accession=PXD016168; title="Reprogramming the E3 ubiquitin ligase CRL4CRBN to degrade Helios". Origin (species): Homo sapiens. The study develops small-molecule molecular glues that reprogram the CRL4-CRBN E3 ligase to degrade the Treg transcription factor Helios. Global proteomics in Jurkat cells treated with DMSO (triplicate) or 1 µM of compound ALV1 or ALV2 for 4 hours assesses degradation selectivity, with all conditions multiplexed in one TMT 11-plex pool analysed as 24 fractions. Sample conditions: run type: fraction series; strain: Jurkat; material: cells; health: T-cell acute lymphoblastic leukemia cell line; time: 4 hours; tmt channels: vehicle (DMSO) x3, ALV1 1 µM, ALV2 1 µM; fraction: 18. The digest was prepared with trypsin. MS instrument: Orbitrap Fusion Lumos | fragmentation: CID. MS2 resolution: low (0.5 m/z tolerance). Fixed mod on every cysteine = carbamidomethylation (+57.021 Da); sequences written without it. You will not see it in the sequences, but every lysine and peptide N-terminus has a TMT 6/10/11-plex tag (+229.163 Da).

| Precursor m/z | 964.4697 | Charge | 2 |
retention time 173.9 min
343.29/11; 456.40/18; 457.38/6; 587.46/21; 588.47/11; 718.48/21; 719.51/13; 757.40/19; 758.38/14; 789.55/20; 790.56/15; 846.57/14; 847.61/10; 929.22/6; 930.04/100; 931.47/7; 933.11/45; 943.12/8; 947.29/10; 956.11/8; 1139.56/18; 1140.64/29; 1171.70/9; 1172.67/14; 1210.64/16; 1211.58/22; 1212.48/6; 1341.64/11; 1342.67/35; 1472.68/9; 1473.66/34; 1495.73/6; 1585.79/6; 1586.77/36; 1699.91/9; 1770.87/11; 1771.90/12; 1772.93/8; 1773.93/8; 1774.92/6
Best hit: LLMMAGIDD[Dehydrated]CYTSAR, probability 0.45 / LLMMAGID[Dehydrated]DCYTSAR, probability 0.45
The peaks do not settle the modification site.
Taxon: Homo sapiens
Peaks accounted for under the best match:
b1+: 343.29
b2+: 456.40
b2+ isotope: 457.38
b3+: 587.46
b4+: 718.48
y6+: 757.40
b5+: 789.55
b6+: 846.57
y10+: 1139.56
b9+: 1171.70
y11+: 1210.64
y12+: 1341.64
y13+: 1472.68
y14+: 1585.79